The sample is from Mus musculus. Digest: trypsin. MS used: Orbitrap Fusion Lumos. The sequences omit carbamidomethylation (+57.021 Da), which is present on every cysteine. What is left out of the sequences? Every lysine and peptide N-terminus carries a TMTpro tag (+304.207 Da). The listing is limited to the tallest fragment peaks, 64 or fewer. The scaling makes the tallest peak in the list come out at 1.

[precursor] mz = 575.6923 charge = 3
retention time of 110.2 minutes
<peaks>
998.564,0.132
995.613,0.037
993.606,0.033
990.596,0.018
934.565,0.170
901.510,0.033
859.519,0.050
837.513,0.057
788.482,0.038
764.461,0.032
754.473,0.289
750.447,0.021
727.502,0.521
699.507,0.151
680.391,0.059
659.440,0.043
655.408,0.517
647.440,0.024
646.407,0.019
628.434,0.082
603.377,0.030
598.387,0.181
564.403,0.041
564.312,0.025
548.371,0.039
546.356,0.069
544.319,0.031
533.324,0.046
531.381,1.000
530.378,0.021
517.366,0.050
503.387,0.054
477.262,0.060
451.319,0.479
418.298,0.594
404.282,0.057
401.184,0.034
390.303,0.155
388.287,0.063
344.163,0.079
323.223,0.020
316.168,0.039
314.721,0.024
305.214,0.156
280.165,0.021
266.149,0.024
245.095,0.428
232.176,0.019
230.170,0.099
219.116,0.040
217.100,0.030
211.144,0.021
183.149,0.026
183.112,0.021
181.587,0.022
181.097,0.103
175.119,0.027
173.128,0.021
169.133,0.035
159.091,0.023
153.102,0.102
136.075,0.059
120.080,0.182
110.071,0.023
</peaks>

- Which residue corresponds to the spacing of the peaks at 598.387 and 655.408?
  A residue mass of 57.021, that of glycine (G), matches the observed gap of 57.021.

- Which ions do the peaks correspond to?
  451.32 (y1+ +K), 598.39 (y2+ +F), 655.41 (y3+ +G), 754.47 (y4+ +V), 901.51 (y5+ +M(+15.99)), 998.56 (y6+ +P), 418.30 (b1+ +L), 531.38 (b2+ +I), 628.43 (b3+ +P), 727.50 (b4+ +V), 837.51 (y5-CH4SO+), 934.57 (y6-CH4SO+), 390.30 (a1+), 503.39 (a2+), 699.51 (a4+), 183.15 (int. IP-CO), 211.14 (int. IP), 217.10 (int. PM(+15.99)-CO), 245.10 (int. PM(+15.99)), 344.16 (int. VPM(+15.99)), 401.18 (int. PM(+15.99)VG), 120.08 (immonium F), 305.21 (intact tag)

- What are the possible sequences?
  LIPVPM(+15.99)VGFK (prob. 99%)

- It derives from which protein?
  Nuclear pore complex protein Nup54 (Nup54, Q8BTS4), residues 325 to 334.

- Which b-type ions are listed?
  b1, b2, b3 and b4.

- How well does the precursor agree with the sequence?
  theoretical_mz=575.6925; error=-0.3 ppm.

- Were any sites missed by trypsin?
  No, none.